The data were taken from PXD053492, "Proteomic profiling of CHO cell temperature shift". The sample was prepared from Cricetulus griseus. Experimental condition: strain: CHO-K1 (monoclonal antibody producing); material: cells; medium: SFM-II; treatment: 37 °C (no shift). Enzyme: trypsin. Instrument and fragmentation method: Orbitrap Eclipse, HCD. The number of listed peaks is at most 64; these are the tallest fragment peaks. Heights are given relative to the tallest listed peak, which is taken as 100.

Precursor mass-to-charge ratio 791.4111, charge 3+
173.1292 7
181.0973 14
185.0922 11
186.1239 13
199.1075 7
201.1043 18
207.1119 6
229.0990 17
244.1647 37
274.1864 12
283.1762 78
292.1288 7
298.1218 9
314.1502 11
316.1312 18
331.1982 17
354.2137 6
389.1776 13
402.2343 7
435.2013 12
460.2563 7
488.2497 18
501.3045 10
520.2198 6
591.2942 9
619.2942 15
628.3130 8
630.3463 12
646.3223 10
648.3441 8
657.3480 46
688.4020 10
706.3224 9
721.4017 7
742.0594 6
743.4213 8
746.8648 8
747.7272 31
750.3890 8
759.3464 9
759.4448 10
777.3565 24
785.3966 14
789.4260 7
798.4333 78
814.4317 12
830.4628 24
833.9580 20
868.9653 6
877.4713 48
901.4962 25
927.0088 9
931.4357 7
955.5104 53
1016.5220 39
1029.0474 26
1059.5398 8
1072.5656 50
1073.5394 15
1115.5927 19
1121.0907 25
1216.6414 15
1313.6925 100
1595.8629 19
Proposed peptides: {"MPSFGVSAPGKPTVDASLEVASPK": "secure, 99%"}
Chemical formula: C105H170N26O34S; Theoretical neutral mass: 2371.2093 Da; Mass error: +0.9 ppm; Share of listed intensity explained: 87%; From protein: Protein AHNAK2 isoform X2 (Ahnak2, A0A9J7FZR3); Protein's organism: Cricetulus griseus; Precursor neutral mass: 2371.211 Da; Order taken from the database: P9-G10, P23-K24
Peak assignments: 1313.69 = y_13; 798.43 = y_16^2+; 283.18 = int PGK; 955.51 = y_20^2+; 1072.57 = y_22^2+; 877.47 = y_18^2+; 657.35 = y_13^2+; 1016.52 = y_10; 244.16 = y_2; 747.73 = y_23^3+; 1029.05 = y_21^2+; 901.50 = y_9; 1121.09 = y_23^2+; 830.46 = y_8; 777.36 = b_8; 833.96 = y_17^2+; 1595.86 = y_16; 1115.59 = y_11; 201.10 = a_2; 316.13 = b_3; 488.25 = int PSFGV; 229.10 = b_2; 331.20 = y_3; 619.29 = b_6; 1216.64 = y_12; 181.10 = int PT-H2O; 785.40 = precursor-H2O^3+; 186.12 = int GK; 630.35 = y_6; 185.09 = int PS; 501.30 = y_5; 706.32 = b_7; 759.35 = b_8-H2O; 591.29 = a_6; 927.01 = y_19^2+; 298.12 = b_3-H2O; 743.42 = y_7; 1059.54 = b_11; 648.34 = y_13-H2O^2+; 199.11 = int PT; 402.23 = y_4; 292.13 = int SFG; 721.40 = y_14^2+; 931.44 = b_10; 789.43 = y_16-H2O^2+; 868.97 = y_18-NH3^2+; 354.21 = int APGK; 520.22 = b_5